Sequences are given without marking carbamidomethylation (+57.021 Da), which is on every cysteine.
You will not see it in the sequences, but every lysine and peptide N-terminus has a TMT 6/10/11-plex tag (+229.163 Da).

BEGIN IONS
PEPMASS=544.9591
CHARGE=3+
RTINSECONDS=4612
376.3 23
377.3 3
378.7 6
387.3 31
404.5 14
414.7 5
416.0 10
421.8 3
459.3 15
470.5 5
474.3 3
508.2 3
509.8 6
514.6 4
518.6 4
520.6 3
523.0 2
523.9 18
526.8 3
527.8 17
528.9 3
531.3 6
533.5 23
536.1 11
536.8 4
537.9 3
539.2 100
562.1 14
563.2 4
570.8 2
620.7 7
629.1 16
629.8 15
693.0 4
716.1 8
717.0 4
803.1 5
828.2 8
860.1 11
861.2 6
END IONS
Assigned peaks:
mz,ion
376.3,y1
377.3,y1 13C
387.3,y4 2+
416.0,y5 2+
459.3,y6 2+
523.9,y7 2+
536.1,b8 2+
562.1,y2
563.2,y2 13C
629.1,b9 2+
716.1,b4
717.0,b4 13C
803.1,b5
860.1,b6
861.2,b6 13C
Best hit: DELESGPNWK (0.99)
Calculated mass: 1631.8561 Da | Error: -0.4 ppm | Share of listed intensity explained: 41% | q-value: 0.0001 | Neutral mass: 1631.855 Da | Stretches of unproven order: D1-L3, P7-N8

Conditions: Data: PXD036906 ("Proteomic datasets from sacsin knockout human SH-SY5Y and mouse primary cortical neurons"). Source organism: Mus musculus. The protein sample was treated with trypsin for digestion. Fragment ions were generated by CID. MS2 resolution: low (0.5 m/z tolerance).